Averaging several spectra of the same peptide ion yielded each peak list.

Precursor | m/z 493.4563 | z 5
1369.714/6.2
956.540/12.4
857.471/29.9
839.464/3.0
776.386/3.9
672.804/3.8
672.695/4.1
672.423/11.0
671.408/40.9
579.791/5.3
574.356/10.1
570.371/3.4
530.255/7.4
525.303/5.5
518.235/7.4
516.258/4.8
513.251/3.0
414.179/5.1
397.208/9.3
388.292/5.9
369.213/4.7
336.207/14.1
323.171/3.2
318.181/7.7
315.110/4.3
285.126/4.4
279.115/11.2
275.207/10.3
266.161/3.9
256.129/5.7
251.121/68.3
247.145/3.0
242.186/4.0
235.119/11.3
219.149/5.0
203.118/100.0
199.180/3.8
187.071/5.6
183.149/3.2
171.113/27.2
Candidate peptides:
- AVFMPGEPHKPGC[Carbamidomethyl]VVGEPGEIKK: good, 90%
Modifications: carbamidomethylation on C13
Molecular formula: C110H175N29O31S2
Bonds covered: 9 of 22
From protein: N-acetylneuraminate anomerase NanQ (nanQ, P45424)
Residues: 121-143
Organism: Escherichia coli
Order not fixed by the main ion series: A1-V2, M4-K10, P11-V14, G16-E17, G19-E20
Fragment ions:
b2 171.11
y2 275.21
internal PGC[Carbamidomethyl] 315.11
b3 318.18
y6++ 336.21
y3 388.29
internal PGEI 397.21
internal PGC[Carbamidomethyl]V 414.18
internal PGC[Carbamidomethyl]VV 513.25
internal PGEPH 518.24
internal PGEIK 525.30
y5 574.36
y6 671.41
y6 iso1 672.42
y8-H2O 839.46
y8 857.47
y9 956.54
y13 1369.71

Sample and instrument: Source organism: Escherichia coli. Method used for fragmentation: HCD.